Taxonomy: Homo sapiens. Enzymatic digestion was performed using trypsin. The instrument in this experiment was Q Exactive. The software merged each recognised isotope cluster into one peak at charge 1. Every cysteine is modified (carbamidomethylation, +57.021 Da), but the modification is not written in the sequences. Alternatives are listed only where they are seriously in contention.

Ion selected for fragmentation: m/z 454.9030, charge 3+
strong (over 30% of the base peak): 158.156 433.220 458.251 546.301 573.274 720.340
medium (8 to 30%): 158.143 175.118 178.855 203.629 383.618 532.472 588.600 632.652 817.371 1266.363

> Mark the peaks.
175.118: y1
458.251: y3
573.274: y4
720.340: y5
433.220: b3
546.301: b4

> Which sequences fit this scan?
1. RFELPFDWPR | 99%

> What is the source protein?
Histone-lysine N-methyltransferase 2D (KMT2D, O14686), residues 84 to 93.

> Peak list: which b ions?
b3 and b4.

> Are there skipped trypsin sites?
The chain stayed uncut after R1, which makes 1.